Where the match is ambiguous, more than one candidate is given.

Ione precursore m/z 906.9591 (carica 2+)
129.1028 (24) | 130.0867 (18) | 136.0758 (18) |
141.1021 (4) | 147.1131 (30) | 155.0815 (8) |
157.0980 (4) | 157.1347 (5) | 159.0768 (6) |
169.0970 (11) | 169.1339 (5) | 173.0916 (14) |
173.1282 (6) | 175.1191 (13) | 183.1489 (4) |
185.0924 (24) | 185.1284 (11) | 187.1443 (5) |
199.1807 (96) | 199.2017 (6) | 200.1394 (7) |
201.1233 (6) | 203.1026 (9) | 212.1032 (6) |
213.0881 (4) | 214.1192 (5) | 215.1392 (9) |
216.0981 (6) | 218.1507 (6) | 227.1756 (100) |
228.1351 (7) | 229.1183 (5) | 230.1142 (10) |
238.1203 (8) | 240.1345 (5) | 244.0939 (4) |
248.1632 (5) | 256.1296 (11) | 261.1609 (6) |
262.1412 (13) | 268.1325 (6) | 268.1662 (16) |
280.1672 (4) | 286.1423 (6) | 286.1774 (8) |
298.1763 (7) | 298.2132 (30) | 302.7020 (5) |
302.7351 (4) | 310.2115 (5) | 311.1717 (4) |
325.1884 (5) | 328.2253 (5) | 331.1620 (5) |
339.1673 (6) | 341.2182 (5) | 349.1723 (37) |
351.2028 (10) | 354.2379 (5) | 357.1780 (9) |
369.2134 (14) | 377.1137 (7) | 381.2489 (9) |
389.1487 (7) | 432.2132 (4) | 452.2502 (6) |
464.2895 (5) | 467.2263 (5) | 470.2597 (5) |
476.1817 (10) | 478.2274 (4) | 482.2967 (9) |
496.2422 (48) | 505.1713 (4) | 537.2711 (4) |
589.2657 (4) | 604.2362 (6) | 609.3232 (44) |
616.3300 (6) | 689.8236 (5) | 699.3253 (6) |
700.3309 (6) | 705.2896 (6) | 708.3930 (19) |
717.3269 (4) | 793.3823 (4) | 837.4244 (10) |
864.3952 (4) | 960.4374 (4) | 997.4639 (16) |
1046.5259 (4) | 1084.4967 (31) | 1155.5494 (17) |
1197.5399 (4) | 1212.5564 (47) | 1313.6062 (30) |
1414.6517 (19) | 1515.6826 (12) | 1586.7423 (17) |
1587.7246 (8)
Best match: ILATTTGASC[Carbamidomethyl]EVLFSDK [confident]
PTMs: carbamidomethylation on C10
Elemental formula: C78H129N19O28S
Calculated mass: 1811.8975 Da
Mass error: +3.4 ppm
Backbone bonds with an ion: 15 of 16
Protein match: WD_REPEATS_REGION domain-containing protein (CELE_F49D11.10, A7DT40)
Protein positions: 27-43
Organism: Caenorhabditis elegans
Order not shown by the fragments: none
Ion assignments: 129.1028 -> y1-H2O, 130.0867 -> y1-NH3, 147.1131 -> y1, 155.0815 -> internal-AT-H2O, 157.1347 -> internal-LA-CO, 159.0768 -> internal-TG, 173.0916 -> internal-AT, 185.0924 -> internal-TT-H2O, 185.1284 -> internal-LA, 199.1807 -> a2, 201.1233 -> internal-EV-CO, 203.1026 -> internal-TT, 212.1032 -> internal-TGA-H2O, 216.0981 -> internal-GAS, 227.1756 -> b2, 229.1183 -> internal-EV, 230.1142 -> internal-TGA, 261.1609 -> internal-LF, 262.1412 -> y2, 268.1662 -> internal-LAT-H2O, 286.1774 -> internal-LAT, 298.2132 -> b3, 331.1620 -> y3-H2O, 349.1723 -> y3, 377.1137 -> internal-SC[Carbamidomethyl]E, 381.2489 -> b4-H2O, 389.1487 -> internal-C[Carbamidomethyl]EV, 476.1817 -> internal-SC[Carbamidomethyl]EV, 478.2274 -> y4-H2O, 482.2967 -> b5-H2O, 496.2422 -> y4, 609.3232 -> y5, 699.3253 -> y13-NH3^2, 708.3930 -> y6, 837.4244 -> y7, 997.4639 -> y8, 1084.4967 -> y9, 1155.5494 -> y10, 1212.5564 -> y11, 1313.6062 -> y12, 1414.6517 -> y13, 1515.6826 -> y14, 1586.7423 -> y15

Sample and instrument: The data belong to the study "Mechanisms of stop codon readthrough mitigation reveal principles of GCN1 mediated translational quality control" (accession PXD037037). Organisms in this study: Caenorhabditis elegans and Homo sapiens. Digestion was done with trypsin. Run on Q Exactive HF, fragmented with HCD.